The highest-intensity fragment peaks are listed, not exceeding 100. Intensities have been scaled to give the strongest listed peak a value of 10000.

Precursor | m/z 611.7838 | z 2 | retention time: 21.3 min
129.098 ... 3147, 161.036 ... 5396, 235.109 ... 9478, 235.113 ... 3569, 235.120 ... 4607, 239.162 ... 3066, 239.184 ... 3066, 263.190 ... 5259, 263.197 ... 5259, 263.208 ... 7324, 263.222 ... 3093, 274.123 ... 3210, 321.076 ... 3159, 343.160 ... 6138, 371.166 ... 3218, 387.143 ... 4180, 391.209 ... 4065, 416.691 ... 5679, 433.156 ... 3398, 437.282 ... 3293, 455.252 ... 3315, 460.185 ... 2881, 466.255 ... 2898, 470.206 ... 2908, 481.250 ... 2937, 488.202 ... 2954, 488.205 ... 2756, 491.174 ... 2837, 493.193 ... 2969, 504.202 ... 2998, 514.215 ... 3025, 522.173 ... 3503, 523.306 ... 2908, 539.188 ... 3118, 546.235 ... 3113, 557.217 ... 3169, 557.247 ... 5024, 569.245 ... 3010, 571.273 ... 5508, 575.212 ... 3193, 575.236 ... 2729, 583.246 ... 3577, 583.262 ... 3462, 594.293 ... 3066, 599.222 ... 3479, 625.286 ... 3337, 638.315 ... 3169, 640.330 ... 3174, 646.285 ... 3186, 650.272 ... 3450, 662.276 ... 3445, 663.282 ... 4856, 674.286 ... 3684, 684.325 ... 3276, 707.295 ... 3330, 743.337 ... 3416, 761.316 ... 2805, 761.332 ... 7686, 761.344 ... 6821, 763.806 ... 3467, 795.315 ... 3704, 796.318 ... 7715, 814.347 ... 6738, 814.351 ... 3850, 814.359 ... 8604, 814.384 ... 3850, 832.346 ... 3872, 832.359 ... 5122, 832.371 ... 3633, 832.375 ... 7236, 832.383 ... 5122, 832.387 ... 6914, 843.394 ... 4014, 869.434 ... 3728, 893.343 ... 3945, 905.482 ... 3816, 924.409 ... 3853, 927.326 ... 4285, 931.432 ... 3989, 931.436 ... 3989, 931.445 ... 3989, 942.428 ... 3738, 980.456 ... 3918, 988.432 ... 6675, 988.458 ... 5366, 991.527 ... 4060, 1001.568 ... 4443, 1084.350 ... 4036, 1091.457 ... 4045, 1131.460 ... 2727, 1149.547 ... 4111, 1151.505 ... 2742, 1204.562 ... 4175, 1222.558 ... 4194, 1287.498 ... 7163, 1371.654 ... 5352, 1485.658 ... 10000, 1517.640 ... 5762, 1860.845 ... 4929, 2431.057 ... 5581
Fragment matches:
ion	m/z
y2 +CL	235.113
b5	488.202
b6 +S	575.236
b7 +S	662.276
b8 +V	761.332
b9 +A	832.371
b10 +V	931.436
b11 +G	988.458
b12 +C	1091.457
y3-H2O	274.123
b6-H2O	557.217
b9-H2O	814.359
precursor	1222.558
Possible identities:
- SPSDTSSVAVGCL	90%
Theoretical neutral mass: 1221.5547 Da
Matched intensity: 13%
Bonds covered: 8 of 12
Protein's organism: Homo sapiens

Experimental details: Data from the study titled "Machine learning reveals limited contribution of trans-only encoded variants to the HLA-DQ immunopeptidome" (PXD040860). The biological source of the sample is Homo sapiens. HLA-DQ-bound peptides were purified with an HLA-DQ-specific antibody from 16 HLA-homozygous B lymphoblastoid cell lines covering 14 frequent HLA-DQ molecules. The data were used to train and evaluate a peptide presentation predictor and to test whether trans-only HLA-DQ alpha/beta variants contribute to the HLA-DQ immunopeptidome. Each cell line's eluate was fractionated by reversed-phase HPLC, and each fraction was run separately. Recorded for this sample: run type: fraction series; strain: IHW09090; material: HLA-homozygous B lymphoblastoid cells; medium: RPMI with 15% fetal bovine serum and sodium pyruvate; extract: HLA-DQ-bound peptides (SPVL3 antibody affinity eluate); fraction: RP-HPLC fraction 20. The peptides went into the measurement without being digested by a protease. MS used: TripleTOF 5600.